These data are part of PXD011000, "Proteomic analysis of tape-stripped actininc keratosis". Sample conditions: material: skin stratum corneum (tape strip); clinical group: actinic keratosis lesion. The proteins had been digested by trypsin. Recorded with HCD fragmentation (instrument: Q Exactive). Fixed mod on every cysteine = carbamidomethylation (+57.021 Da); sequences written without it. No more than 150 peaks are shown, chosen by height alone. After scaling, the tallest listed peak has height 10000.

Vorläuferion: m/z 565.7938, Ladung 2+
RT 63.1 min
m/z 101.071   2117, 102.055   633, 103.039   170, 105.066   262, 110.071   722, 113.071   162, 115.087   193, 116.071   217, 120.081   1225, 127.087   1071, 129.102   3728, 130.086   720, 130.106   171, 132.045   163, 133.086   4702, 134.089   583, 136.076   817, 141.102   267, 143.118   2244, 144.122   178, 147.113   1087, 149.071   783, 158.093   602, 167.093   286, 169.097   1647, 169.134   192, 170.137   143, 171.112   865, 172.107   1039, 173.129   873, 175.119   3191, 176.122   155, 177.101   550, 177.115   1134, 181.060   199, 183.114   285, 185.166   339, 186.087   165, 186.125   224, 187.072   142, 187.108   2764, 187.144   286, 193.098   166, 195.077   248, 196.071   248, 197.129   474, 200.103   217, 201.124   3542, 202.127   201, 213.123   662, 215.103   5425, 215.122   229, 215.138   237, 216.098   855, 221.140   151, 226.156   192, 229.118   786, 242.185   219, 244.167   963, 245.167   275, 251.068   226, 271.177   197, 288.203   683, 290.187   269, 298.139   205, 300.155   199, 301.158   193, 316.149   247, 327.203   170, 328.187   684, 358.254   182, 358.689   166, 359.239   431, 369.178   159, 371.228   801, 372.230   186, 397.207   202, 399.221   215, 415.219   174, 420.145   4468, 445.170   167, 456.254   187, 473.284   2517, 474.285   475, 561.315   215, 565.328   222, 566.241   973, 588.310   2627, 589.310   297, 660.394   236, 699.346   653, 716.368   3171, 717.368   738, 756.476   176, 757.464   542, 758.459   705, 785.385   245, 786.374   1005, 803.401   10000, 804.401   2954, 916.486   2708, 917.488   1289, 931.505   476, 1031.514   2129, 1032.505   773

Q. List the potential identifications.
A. VDISQDNALR
Conf.: 0.99

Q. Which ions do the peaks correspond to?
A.
* 175.119 = y1
* 288.203 = y2
* 359.239 = y3
* 473.284 = y4
* 588.310 = y5
* 716.368 = y6
* 358.689 = y6^2
* 803.401 = y7
* 916.486 = y8
* 1031.514 = y9
* 215.103 = b2
* 328.187 = b3
* 415.219 = b4
* 158.093 = y1-NH3
* 271.177 = y2-NH3
* 456.254 = y4-NH3
* 699.346 = y6-NH3
* 785.385 = y7-H2O
* 786.374 = y7-NH3
* 397.207 = b4-H2O
* 187.108 = a2
* 173.129 = IS-CO internal
* 183.114 = IS-H2O internal
* 186.087 = NA internal
* 201.124 = IS internal
* 216.098 = SQ internal
* 229.118 = DI internal
* 298.139 = DIS-H2O internal
* 316.149 = DIS internal
* 445.170 = SQDN internal
* 101.071 = immonium Q
* 176.122 = y1 13C
* 202.127 = IS internal 13C
* 474.285 = y4 13C
* 589.310 = y5 13C
* 717.368 = y6 13C
* 804.401 = y7 13C
* 917.488 = y8 13C

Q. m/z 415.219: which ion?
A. m/z 415.219 is b4: the first 4 residues (VDIS), charge 1+.

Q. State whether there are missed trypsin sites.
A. It has none.